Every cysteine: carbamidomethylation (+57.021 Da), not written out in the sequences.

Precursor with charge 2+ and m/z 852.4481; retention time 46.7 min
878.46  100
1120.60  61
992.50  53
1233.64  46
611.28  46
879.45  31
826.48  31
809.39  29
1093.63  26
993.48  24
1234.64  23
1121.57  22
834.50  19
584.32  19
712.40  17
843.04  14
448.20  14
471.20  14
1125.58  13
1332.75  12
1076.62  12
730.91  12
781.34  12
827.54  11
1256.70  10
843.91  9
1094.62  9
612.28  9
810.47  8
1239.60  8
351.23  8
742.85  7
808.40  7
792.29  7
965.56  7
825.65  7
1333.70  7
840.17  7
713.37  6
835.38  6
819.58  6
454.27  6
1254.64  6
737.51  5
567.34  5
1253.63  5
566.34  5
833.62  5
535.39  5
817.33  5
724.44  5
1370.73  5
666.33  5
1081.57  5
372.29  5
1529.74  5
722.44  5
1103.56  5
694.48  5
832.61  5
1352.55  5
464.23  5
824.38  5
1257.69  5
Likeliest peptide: SGVQVIQNPGIYCIR (99%)
Modifications: only the fixed ones; Monoisotopic mass: 1702.8825 Da; Precursor mass error: -0.5 ppm; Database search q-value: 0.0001; Protein: U6 snRNA-associated Sm-like protein LSm8 (LSM8, A8J0Q9); Measured neutral mass: 1702.882 Da; Residues the ladder does not order: S1-V3, C13-I14
Peaks accounted for:
  372.29 b4
  448.20 y3
  454.27 b5-NH3
  471.20 b5
  566.34 b6-H2O
  567.34 b6-NH3
  584.32 b6
  611.28 y4
  612.28 y4 13C
  694.48 b7-H2O
  712.40 b7
  713.37 b7 13C
  724.44 y5
  730.91 y12²⁺
  781.34 y6
  808.40 b8-H2O
  809.39 b8-NH3
  810.47 b8-NH3 13C
  826.48 b8
  827.54 b8 13C
  878.46 y7
  879.45 y7 13C
  992.50 y8
  993.48 y8 13C
  1076.62 b11-NH3
  1093.63 b11
  1094.62 b11 13C
  1103.56 y9-NH3
  1120.60 y9
  1121.57 y9 13C
  1233.64 y10
  1234.64 y10 13C
  1239.60 b12-NH3
  1256.70 b12
  1257.69 b12 13C
  1332.75 y11
  1333.70 y11 13C
  1529.74 b14

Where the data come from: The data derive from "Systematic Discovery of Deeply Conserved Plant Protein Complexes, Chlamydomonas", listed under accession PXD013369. The sample was prepared from Chlamydomonas reinhardtii. Sample details: run type: fraction series; material: whole cells; fraction: 50. The peptides result from digestion with trypsin. Which fragmentation method? CID. Fragments were measured at unit resolution, so match them within 0.5 m/z.